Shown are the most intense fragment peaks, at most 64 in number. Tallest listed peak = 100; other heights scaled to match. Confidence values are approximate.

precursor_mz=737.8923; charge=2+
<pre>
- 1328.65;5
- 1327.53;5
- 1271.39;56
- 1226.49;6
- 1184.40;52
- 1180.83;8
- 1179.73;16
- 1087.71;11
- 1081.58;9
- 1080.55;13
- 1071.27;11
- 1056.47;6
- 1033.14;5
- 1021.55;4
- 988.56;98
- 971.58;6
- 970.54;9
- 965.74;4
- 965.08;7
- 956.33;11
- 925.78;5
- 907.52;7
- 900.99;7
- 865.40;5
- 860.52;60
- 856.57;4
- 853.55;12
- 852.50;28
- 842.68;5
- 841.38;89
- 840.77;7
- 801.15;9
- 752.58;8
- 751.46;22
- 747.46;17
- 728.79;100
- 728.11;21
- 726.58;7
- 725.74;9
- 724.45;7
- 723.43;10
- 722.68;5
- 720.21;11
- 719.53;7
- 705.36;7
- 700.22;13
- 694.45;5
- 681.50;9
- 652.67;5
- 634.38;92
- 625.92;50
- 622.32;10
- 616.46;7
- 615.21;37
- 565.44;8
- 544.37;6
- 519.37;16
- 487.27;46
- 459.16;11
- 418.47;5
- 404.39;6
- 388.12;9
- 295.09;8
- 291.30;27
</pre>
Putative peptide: (pyro)-QIYVQIIDDLSGK
Confidence in the match: confident
Modified residues: cyclisation to pyroglutamate on the N-terminus | Elemental formula: C67H107N15O22 | Precursor mass error: -1.0 ppm | Explained intensity: 68% | Cleavages seen: 11 of 12 | Taxon: Bacteroides thetaiotaomicron | Measured neutral mass: 1473.770 Da | Residues the ladder does not order: Q1-I2
Explained peaks: y3 291.30, b3 388.12, y4 404.39, a4 459.16, b4 487.27, y5 519.37, y10^2 544.37, b5 615.21, y11^2 625.92, y6 634.38, precursor-H2O^2 728.79, y7 747.46, b7 841.38, y8 860.52, b8 956.33, y9-H2O 970.54, y9 988.56, y10 1087.71, b10 1184.40, b11 1271.39, b12 1328.65

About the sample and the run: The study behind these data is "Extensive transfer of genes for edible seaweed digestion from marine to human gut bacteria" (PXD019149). Taxon: Bacteroides thetaiotaomicron. Sample details: strain: 3731. Protease used: trypsin. Acquired on LTQ Orbitrap Classic with CID. The fragment scans are low resolution (about ±0.5 m/z).